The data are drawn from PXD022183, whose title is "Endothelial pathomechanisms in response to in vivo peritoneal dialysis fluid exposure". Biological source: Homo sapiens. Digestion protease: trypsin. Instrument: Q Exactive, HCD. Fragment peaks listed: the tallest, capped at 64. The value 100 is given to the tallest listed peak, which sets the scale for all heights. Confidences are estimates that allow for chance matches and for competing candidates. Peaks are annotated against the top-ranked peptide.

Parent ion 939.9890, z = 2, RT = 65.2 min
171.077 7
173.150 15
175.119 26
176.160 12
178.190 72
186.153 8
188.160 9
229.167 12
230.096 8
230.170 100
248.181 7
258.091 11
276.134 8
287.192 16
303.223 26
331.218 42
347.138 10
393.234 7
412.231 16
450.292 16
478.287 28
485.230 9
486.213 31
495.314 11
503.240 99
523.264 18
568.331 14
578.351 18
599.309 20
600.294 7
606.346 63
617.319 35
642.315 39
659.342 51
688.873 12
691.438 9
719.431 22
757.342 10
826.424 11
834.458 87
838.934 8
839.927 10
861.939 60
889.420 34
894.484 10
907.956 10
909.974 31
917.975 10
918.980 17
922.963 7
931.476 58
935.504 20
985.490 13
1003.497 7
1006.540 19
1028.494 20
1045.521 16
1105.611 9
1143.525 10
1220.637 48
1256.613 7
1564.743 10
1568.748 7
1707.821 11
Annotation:
175.119	y1
230.096	int PC[+57.0215]-CO
230.170	whole tag
258.091	int PC[+57.0215]
276.134	int FQ
303.223	a1
331.218	b1
450.292	a2
478.287	b2
485.230	y4-H2O
486.213	y4-NH3
503.240	y4
523.264	y9^2+
578.351	a3
606.346	b3
642.315	y5-NH3
659.342	y5
688.873	b10^2+
691.438	a4
719.431	b4
757.342	y6-NH3
834.458	b5
931.476	precursor-NH3^2+
935.504	b6
1006.540	b7
1028.494	y9-NH3
1045.521	y9
1105.611	b8
1143.525	y10-NH3
1220.637	b9
1256.613	y11-NH3
Hits:
1. [+229.1629]-TFQLDTAVDRPC[+57.0215]AR - very strong
Mods: a TMT 6/10/11-plex tag on the N-terminus and carbamidomethylation on C12; Formula: C77[13C]4H132N23[15N]O25S; Monoisotopic mass: 1877.9621 Da; Precursor mass error: +0.7 ppm; Cleavages seen: 11 of 13; Organism: Homo sapiens